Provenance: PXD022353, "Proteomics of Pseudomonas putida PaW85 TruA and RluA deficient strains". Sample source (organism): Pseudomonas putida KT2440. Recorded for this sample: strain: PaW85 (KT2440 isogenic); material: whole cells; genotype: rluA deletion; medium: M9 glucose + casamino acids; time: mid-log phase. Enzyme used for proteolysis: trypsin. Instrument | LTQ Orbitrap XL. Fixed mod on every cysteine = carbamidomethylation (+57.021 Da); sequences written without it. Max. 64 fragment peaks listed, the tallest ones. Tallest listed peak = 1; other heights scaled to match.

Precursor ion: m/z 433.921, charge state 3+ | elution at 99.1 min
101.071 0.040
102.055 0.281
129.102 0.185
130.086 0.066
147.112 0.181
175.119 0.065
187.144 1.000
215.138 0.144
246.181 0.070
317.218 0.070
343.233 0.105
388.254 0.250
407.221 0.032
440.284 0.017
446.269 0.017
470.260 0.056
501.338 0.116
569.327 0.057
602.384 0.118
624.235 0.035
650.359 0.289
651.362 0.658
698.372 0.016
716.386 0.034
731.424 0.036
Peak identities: 102.055 [imm(E)], 129.102 [y1-H2O], 130.086 [y1-NH3], 147.112 [y1], 246.181 [y2], 317.218 [y3], 343.233 [b3], 388.254 [y4], 440.284 [b4], 470.260 [y9-H2O++], 501.338 [y5], 569.327 [b5], 602.384 [y6], 698.372 [b6], 731.424 [y7]
Rank 1: KTLPEETLAAVK
Posterior probability: 99%
Modified residues: none | Matched intensity: 41% | Species: Pseudomonas putida | Neutral mass: 1298.741 Da | Order not shown by the fragments: K1-L3